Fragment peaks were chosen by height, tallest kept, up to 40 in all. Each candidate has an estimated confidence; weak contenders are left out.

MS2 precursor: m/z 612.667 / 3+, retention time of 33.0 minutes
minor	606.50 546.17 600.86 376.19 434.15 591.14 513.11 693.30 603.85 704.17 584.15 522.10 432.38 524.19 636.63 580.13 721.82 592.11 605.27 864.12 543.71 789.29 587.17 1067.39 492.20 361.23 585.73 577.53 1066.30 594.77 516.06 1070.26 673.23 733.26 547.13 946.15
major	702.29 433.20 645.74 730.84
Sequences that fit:
- (tmt)-GTGAAGSSQTGDALGK(tmt), strong, 90%
Formula: C70[13C]8H132N20[15N]2O28; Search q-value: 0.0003; Organism: Mus musculus; Precursor neutral mass: 1834.979 Da; Order taken from the database: G1-A5, G6-T10, G11-A13
Fragment matches:
376.19,y1
433.20,y2
546.17,y3
789.29,y6
587.17,b5
524.19,b10 2+
645.74,b13 2+
702.29,b14 2+
730.84,b15 2+
543.71,b11-H2O 2+
693.30,b14-H2O 2+
721.82,b15-H2O 2+
606.50,parent-H2O 3+
434.15,y2 isotope
547.13,y3 isotope

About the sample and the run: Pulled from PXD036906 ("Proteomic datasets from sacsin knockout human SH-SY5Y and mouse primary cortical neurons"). Organism of origin: Mus musculus. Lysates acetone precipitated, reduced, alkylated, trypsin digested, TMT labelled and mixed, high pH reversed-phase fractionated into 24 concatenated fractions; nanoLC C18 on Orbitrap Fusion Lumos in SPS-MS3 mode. Proteins were proteolysed with trypsin. Spectra were acquired by CID fragmentation. The fragment scans are low resolution (about ±0.5 m/z).